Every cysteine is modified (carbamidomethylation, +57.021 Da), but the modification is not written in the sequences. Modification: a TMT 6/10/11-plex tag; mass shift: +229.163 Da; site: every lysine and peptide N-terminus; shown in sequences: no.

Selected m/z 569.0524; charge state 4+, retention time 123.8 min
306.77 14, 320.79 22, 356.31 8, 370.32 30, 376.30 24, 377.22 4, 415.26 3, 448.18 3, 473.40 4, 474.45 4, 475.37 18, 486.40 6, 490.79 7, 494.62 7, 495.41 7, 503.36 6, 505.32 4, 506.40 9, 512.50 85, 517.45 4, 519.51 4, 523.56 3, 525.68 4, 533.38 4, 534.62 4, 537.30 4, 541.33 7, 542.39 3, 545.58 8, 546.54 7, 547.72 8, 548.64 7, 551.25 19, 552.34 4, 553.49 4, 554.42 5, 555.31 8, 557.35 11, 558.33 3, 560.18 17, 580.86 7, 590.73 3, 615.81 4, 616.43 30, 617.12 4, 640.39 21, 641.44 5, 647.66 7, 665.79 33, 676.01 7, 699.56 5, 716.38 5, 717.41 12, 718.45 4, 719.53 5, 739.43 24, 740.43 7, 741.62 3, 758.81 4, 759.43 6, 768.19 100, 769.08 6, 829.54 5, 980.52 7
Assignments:
  676.01 y12^2+
  719.53 y13^2+
  768.19 y14^2+
  512.50 y14^3+
  503.36 b2
  640.39 b3
  320.79 b3^2+
  739.43 b4
  370.32 b4^2+
  475.37 a2
  641.44 b3 M+1
  740.43 b4 M+1
Match: LCHVPSGEALPLDHTLER, probability 0.98
PTMs: only the fixed ones
Theoretical neutral mass: 2272.1837 Da
Precursor mass error: -1.4 ppm
Cleavages seen: 5 of 17
Source protein: AN1-type zinc finger protein 1 (Zfand1, Q8BFR6)
Position in protein: 216-233
Precursor neutral mass: 2272.180 Da
Order taken from the database: L1-C2, G7-R18

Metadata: The material is from Mus musculus. Digested with trypsin. The measurements used Orbitrap Fusion Lumos as the mass spectrometer and CID for fragmentation. The fragment scans are low resolution (about ±0.5 m/z).